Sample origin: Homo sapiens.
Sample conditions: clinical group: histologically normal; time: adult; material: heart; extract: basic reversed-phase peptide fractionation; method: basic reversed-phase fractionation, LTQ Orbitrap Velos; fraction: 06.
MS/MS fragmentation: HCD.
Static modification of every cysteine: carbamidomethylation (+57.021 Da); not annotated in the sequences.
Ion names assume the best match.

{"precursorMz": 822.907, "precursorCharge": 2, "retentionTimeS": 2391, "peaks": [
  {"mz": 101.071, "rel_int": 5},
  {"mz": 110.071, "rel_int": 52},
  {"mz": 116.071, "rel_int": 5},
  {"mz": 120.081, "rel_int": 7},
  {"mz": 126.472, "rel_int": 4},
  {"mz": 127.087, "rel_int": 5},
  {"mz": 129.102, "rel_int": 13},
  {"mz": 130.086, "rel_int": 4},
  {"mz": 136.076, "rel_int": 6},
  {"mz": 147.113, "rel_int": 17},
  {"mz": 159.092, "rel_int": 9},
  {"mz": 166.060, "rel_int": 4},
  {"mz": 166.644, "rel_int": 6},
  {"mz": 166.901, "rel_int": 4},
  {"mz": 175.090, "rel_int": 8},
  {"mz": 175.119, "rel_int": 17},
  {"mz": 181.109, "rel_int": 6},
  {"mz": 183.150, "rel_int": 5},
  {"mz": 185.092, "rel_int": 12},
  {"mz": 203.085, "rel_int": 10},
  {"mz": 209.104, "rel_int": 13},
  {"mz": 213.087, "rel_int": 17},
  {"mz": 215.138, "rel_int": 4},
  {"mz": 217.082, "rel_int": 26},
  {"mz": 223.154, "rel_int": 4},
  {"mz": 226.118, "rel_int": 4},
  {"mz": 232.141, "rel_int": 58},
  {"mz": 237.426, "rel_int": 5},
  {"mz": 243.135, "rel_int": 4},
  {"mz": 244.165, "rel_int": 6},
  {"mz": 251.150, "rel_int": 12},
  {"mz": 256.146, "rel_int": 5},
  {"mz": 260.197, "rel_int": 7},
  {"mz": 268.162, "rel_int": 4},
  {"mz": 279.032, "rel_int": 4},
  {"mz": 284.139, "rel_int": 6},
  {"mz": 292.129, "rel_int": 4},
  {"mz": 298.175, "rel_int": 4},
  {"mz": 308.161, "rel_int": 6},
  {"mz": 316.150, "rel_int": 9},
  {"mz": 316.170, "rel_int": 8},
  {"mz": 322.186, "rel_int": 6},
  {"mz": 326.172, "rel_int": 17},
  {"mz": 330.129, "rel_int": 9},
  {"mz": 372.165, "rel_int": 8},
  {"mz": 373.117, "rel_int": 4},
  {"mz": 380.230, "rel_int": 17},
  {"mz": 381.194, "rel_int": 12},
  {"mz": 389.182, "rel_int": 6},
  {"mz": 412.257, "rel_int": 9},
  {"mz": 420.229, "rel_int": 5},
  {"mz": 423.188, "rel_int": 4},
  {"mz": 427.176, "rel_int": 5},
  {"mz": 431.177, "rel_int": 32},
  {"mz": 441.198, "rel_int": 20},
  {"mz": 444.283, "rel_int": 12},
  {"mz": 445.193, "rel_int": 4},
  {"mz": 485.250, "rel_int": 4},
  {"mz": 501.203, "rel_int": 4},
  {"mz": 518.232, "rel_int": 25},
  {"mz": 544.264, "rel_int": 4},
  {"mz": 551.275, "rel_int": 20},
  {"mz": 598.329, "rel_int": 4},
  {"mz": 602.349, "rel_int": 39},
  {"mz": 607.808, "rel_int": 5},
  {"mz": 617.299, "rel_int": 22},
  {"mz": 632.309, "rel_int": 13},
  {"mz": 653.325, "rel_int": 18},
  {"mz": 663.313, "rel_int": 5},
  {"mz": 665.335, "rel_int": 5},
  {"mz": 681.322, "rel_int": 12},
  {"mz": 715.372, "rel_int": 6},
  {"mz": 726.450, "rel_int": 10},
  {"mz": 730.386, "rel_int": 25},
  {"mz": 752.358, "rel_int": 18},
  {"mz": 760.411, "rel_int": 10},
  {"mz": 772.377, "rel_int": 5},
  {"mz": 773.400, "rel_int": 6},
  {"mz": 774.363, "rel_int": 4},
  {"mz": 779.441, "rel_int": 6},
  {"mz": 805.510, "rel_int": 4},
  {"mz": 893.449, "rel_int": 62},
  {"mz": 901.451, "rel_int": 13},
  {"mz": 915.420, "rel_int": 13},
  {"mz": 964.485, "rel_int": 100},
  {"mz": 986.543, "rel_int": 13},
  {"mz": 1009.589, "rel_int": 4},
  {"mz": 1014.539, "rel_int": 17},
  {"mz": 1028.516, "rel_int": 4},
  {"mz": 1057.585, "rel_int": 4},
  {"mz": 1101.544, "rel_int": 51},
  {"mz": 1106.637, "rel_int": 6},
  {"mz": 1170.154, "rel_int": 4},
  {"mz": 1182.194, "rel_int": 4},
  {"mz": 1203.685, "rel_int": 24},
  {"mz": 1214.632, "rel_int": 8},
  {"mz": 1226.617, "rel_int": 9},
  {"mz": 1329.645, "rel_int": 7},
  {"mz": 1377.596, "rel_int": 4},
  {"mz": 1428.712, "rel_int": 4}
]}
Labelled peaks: 175.119 [y1 +R], 232.141 [y2 +G], 518.232 [y5 +GND], 617.299 [y6 +V], 730.386 [y7 +I], 893.449 [y8 +Y], 964.485 [y9 +A], 1101.544 [y10 +H], 551.275 [y10^2], 1214.632 [y11 +L], 1329.645 [y12 +D], 665.335 [y12^2], 1428.712 [y13 +V], 772.377 [y14^2 +D], 217.082 [b2 +TD], 316.150 [b3 +V], 431.177 [b4 +D], 544.264 [b5 +L], 681.322 [b6 +H], 752.358 [b7 +A], 915.420 [b8 +Y], 1028.516 [b9 +I], 501.203 [y5-NH3], 663.313 [b6-H2O], 653.325 [a6], 181.109 [int HA-CO], 209.104 [int HA], 223.154 [int LH-CO], 251.150 [int LH], 322.186 [int LHA], 330.129 [int DVD], 372.165 [int HAY], 485.250 [int LHAY], 110.071 [H immonium], 136.076 [Y immonium]
Leading candidate: TDVDLHAYIVGNDGR - very high, 99%
Calculated mass: 1643.7903 Da; Bonds covered: 12 of 14; From protein: Nidogen-2 (NID2, Q14112); Residues: 550-564